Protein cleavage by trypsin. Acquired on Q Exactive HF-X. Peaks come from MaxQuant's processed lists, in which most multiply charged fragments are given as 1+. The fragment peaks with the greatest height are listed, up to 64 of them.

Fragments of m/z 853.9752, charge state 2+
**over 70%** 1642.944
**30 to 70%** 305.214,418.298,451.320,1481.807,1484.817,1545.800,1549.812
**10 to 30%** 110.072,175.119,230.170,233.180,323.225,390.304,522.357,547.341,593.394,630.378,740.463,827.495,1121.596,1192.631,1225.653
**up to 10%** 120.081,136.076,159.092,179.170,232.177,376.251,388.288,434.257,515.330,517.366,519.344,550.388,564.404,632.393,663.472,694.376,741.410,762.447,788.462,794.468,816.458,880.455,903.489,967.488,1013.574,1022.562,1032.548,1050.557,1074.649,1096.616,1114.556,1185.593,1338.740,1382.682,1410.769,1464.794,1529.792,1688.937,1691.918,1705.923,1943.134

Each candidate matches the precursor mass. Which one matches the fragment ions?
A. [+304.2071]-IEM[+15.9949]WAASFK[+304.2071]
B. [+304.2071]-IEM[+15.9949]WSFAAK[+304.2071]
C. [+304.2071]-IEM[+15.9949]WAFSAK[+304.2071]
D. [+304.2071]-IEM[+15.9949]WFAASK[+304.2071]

Answer: B
Per candidate, the matched b and y ions number 7 for A, 13 for B, 9 for C and 7 for D.

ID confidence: confident
Matched peaks:
120.081: imm. F
159.092: imm. W
305.214: tag ion
390.304: a1
418.298: b1
451.320: y1
519.344: a2
522.357: y2
547.341: b2
593.394: y3
630.378: b3-CH4SO
694.376: b3
740.463: y4
816.458: b4-CH4SO
827.495: y5
880.455: b4
903.489: b5-CH4SO
967.488: b5
1013.574: y6
1050.557: b6-CH4SO
1096.616: y7-CH4SO
1114.556: b6
1121.596: b7-CH4SO
1185.593: b7
1192.631: b8-CH4SO
1225.653: y8-CH4SO